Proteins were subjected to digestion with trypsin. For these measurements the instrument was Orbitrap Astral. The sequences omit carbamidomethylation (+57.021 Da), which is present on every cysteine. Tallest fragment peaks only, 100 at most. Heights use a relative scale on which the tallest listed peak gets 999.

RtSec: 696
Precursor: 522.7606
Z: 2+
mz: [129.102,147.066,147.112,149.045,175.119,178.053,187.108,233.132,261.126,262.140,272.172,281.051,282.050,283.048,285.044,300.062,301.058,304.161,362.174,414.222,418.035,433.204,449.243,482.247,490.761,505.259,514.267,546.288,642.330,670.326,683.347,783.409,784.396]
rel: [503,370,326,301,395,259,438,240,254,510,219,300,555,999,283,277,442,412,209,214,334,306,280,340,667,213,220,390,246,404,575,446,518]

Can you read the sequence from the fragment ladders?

The neutral mass of the precursor (m/z 522.7606, 2+) is 1043.507 Da.

Starting from water plus a proton (19.018), the y series reads from the C-terminus:
y1 175.119: +156.101 = R
y2 304.161: +129.042 = E
y3 433.204: +129.043 = E
y4 546.288: +113.084 = L/I
y5 683.347: +137.059 = H
y6 784.396: +101.049 = T
From: last y ion; to: whole peptide (MH+); difference: 260.12 = a gap that may be L/I + M(+15.99), or P + Y (this step gives no order)

b series, read from the N-terminus, starting from a proton (1.007):
b2 261.126: +260.119 = a gap that may be L/I + M(+15.99), or P + Y (this step gives no order)
b3 362.174: +101.048 = T

Result: [260.119]THLEER, incomplete where a mass is shown. Each L may be isoleucine.

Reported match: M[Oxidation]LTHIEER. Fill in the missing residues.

M[Oxidation]L accounts for the 260.119 gap (calc. 260.119).
The peptide's calculated mass is 1043.507 Da.

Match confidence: 99%
Marked peaks: 175.119 y1 | 304.161 y2 | 433.204 y3 | 546.288 y4 | 683.347 y5 | 784.396 y6 | 449.243 y7^2+ | 261.126 b2 | 362.174 b3 | 233.132 a2 | 490.761 p-CH4SO^2+